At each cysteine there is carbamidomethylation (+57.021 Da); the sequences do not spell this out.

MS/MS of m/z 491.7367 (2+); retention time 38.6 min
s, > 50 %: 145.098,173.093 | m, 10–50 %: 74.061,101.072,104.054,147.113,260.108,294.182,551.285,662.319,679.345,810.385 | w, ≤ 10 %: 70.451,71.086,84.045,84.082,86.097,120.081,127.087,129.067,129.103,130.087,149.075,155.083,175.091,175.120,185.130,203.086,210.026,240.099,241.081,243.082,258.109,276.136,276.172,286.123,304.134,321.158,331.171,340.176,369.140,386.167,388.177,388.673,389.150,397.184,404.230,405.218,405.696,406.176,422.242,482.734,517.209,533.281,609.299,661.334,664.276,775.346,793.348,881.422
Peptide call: TAMQEQFK - almost certain
Modified residues: none | Chemical formula: C42H67N11O14S | Theoretical neutral mass: 981.4590 Da | Precursor mass error: -0.1 ppm | Share of listed intensity explained: 90% | Cleavages seen: 7 of 7 | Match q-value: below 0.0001 | Measured neutral mass: 981.459 Da
Peaks accounted for:
ion	m/z
a1	74.061
E-H2O immonium	84.045
K-NH3 immonium	84.082
Q immonium	101.072
M immonium	104.054
F immonium	120.081
y1-H2O	129.103
y1-NH3	130.087
a2	145.098
y1	147.113
b2-H2O	155.083
b2	173.093
internal AM-CO	175.091
internal AM	203.086
internal QE-H2O	240.099
internal QE	258.109
internal MQ	260.108
a3	276.136
y2-H2O	276.172
b3-H2O	286.123
y2	294.182
b3	304.134
y5-H2O^2+	331.171
y5^2+	340.176
internal QEQ	386.167
internal MQE	389.150
y6-NH3^2+	397.184
y3-H2O	404.230
y3-NH3	405.218
y6^2+	405.696
y3	422.242
parent-H2O^2+	482.734
internal MQEQ	517.209
y4	551.285
y5-H2O	661.334
y5-NH3	662.319
y5	679.345
y6	810.385
y7	881.422

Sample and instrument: Proteins were subjected to digestion with trypsin. MS/MS acquired on Q Exactive.